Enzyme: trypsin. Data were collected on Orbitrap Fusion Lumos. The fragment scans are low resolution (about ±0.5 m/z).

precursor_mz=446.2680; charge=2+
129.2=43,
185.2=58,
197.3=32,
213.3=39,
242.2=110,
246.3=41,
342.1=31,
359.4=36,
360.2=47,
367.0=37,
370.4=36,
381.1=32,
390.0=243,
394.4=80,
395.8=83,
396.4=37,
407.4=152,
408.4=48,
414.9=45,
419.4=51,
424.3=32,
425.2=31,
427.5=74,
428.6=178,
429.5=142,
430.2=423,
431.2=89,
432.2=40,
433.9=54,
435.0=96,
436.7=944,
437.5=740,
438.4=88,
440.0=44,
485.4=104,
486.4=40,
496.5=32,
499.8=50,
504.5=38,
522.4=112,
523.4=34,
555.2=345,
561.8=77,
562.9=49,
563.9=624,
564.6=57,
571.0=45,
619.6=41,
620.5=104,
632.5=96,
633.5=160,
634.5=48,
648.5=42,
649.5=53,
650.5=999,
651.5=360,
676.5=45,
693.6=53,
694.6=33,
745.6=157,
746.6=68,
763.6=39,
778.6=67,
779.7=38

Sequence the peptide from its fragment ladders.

Precursor m/z = 446.2680, charge = 2+, neutral mass = 890.521 Da.

Here is the y series, read from the C-terminus and starting from water plus a proton (19.018):
y 407.4: +388.4 = unidentified residues
y 522.4: +115.0 = D
y 650.5: +128.1 = K/Q
y 778.6: +128.1 = K/Q
Delta (MH+ - last y): 112.9 = L/I

Reading from the N-terminal end, the b series starts at a proton (1.007):
b2 242.2: +241.2 = a gap that could be K/Q + L/I
b3 370.4: +128.2 = K/Q
b4 485.4: +115.0 = D
b5 632.5: +147.1 = F
b6 745.6: +113.1 = L/I
What is left from the last b ion to MH+ less water: 127.9 = K/Q

Assigned peptide LKQDFLK, theoretical mass 890.523 Da. Caveat: nothing in these steps tells L from I or K from Q.

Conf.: 99%
Identified fragments:
650.5 → y5
651.5 → y5 isotope
390.0 → y6^2
633.5 → y5-NH3
745.6 → b6
407.4 → y3
522.4 → y4
242.2 → b2
485.4 → b4
632.5 → b5
746.6 → b6 isotope
778.6 → y6
408.4 → y3 isotope
634.5 → y5-NH3 isotope
486.4 → b4 isotope
779.7 → y6 isotope
370.4 → b3
523.4 → y4 isotope